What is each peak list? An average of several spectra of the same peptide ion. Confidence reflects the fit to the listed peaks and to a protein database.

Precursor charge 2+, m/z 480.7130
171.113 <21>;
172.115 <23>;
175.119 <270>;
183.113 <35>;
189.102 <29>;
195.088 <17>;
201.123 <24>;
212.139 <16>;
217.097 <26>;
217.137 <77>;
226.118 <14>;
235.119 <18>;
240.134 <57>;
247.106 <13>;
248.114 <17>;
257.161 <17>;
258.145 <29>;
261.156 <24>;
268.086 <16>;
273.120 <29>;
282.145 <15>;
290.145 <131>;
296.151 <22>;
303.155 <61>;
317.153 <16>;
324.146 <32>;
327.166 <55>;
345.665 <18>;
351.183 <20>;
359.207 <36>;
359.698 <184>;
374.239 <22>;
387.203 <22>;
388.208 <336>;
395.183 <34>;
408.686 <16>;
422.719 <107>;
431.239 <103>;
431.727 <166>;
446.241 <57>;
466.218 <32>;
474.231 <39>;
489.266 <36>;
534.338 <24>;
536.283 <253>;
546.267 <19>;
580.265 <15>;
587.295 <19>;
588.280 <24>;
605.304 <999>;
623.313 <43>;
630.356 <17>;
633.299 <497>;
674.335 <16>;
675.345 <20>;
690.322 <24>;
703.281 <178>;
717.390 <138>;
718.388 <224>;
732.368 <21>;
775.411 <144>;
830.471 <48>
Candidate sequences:
1. SGIS(+79.97)FVDR (0.99)
PTMs: phosphorylation on S4 | Intensity explained: 63% | Backbone bonds with an ion: 5 of 7 | From protein: PTS system galactitol-specific EIIA component (gatA, P69828) | Organism: Escherichia coli | Order not shown by the fragments: S1-G2, F5-V6
Annotated peaks:
internal GI 171.113
y1 175.119
b3-H2O 240.134
b3 258.145
y2-NH3 273.120
y2 290.145
y5-H3PO4^2 303.155
b4-H3PO4 327.166
y6-H3PO4^2 359.698
y7-H3PO4^2 388.208
y6^2 408.686
prec-H3PO4^2 431.727
b5-H3PO4 474.231
y4 536.283
y5-H3PO4 605.304
y5 703.281
y6-H3PO4 718.388
y7-H3PO4 775.411

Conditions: Species sampled: Escherichia coli. Peptides were fragmented with HCD.